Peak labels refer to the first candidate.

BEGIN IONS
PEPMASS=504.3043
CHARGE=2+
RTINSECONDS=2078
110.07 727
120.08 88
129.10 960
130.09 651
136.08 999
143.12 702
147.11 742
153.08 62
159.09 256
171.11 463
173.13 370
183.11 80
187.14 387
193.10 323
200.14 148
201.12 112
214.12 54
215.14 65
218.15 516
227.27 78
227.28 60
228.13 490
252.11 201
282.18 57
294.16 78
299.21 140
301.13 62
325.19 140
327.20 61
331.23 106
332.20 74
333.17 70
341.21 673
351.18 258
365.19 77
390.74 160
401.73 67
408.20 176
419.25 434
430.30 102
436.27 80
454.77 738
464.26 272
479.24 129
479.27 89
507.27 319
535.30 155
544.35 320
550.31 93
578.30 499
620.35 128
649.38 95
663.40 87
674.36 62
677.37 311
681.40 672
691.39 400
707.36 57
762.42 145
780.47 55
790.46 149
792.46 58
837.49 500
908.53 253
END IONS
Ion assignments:
- 129.10: y1-H2O
- 147.11: y1
- 454.77: y9 2+
- 110.07: immonium H
- 143.12: a2
- 341.21: y6 2+
- 681.40: y6
- 130.09: y1-NH3
- 218.15: y2
- 837.49: y8
- 578.30: b6
- 228.13: b3
- 171.11: b2
- 419.25: y8 2+
- 544.35: y5
- 677.37: b7
- 464.26: b5
- 351.18: int(VHN)
- 908.53: y9
- 252.11: int(HN)
- 408.20: int(GVHN)
- 390.74: y7 2+
- 790.46: b8
- 200.14: a3
- 299.21: a4
- 201.12: y2-NH3
- 331.23: y3
- 430.30: y4
- 649.38: a7
- 550.31: a6
- 436.27: a5
- 294.16: int(GVH)
- 365.19: int(AGVH)
- 327.20: b4
- 780.47: y7
- 214.12: int(NV)
Potential peptides:
1) VAGVHNVLAK (prob. 99%)
Mods: none; Calculated monoisotopic mass: 1006.5924 Da; Explained intensity: 71%; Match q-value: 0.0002; Precursor neutral mass: 1006.594 Da; Termini: one end was not made by the enzyme

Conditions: The proteins had been digested by trypsin. Dissociation method: HCD.